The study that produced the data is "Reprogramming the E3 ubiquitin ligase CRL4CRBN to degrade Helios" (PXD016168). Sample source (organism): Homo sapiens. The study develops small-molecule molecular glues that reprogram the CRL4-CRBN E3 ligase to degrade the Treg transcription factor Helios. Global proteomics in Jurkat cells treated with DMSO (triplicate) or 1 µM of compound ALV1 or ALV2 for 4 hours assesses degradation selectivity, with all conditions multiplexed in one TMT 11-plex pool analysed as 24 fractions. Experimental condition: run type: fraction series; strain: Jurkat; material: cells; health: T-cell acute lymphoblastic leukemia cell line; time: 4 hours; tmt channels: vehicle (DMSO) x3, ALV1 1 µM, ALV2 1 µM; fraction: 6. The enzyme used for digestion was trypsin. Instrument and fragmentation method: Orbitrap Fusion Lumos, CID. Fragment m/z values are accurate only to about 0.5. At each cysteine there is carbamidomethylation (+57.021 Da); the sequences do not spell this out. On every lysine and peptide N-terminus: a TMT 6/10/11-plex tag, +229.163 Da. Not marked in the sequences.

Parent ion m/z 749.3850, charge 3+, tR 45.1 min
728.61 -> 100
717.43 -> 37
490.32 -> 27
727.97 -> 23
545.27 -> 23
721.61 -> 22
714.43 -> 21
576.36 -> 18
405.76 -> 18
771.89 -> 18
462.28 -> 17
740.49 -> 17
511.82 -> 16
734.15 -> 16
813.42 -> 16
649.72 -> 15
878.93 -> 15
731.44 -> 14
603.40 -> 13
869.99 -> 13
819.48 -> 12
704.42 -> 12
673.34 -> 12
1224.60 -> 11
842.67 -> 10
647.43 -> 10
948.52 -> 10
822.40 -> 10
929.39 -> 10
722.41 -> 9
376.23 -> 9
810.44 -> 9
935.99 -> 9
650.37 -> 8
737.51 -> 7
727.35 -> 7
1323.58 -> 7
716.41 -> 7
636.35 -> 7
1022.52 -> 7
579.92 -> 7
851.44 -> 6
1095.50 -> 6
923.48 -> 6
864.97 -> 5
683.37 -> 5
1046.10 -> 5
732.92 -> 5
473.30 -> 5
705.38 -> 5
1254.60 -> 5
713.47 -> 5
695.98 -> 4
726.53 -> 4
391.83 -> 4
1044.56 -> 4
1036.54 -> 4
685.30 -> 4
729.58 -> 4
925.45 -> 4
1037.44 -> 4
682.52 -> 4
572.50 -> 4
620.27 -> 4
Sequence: AEDQHLVEM(+15.99)EDTLNK
Match probability: 0.99
Mods: oxidation on M9
Chemical formula: C89[13C]8H158N22[15N]2O34S
Backbone bonds with an ion: 12 of 14
Source protein: CAP-Gly domain-containing linker protein 1 (CLIP1, P30622)
Stretches of unproven order: A1-D3
Labelled peaks:
* 376.23 = y1
* 405.76 = b5++
* 462.28 = b6++
* 473.30 = y2-NH3
* 490.32 = y2
* 511.82 = b7++
* 545.27 = b3
* 576.36 = b8++
* 603.40 = y3
* 649.72 = b9++ or y14+++
* 673.34 = b4
* 704.42 = y4
* 714.43 = b10++
* 771.89 = b11++
* 810.44 = b5
* 813.42 = b12-H2O++
* 819.48 = y5
* 822.40 = b12++
* 842.67 = y12-H2O++
* 851.44 = y12++
* 869.99 = b13-H2O++
* 878.93 = b13++
* 923.48 = b6
* 935.99 = b14++
* 948.52 = y6
* 1022.52 = b7
* 1095.50 = y7
* 1224.60 = y8
* 1323.58 = y9